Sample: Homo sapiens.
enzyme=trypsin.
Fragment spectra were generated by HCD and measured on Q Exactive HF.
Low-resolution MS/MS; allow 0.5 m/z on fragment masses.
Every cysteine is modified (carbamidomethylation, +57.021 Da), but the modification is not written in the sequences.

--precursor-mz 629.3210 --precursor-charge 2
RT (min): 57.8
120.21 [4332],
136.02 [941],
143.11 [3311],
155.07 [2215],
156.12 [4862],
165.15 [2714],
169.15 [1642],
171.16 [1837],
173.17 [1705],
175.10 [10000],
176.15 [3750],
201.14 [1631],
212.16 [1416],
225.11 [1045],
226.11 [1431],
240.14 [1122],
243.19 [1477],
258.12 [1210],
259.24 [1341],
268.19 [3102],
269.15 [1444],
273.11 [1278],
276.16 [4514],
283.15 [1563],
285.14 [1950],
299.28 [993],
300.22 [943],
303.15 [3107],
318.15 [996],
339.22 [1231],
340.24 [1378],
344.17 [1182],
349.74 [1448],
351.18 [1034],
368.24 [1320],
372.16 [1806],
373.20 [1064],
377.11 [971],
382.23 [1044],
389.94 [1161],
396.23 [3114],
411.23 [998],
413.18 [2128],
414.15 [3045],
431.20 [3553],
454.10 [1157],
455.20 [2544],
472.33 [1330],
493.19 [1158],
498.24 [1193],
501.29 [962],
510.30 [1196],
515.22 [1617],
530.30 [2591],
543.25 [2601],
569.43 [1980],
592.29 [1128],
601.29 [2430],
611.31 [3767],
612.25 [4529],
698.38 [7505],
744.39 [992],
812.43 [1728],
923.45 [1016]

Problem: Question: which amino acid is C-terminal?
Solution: Histidine (H).

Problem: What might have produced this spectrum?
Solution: GLFQNPAVQFH, probability 0.99

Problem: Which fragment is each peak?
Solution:
imm. F 120.21
a2 143.11
y1 156.12
b2 171.16
y2-H2O 285.14
y2 303.15
b3 318.15
y6²⁺ 349.74
y3-H2O 413.18
y3-NH3 414.15
y3 431.20
y4 530.30
b5-NH3 543.25
y5 601.29
y6 698.38
y7 812.43
y8-NH3 923.45

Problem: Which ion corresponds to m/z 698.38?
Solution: At m/z 698.38 the ion is y6, which denotes the last 6 residues (PAVQFH), charge 1+.

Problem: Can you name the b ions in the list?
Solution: b2 and b3.

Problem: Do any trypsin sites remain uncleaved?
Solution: The peptide contains none.

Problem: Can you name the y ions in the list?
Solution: y1, y2, y3, y4, y5, y6 and y7.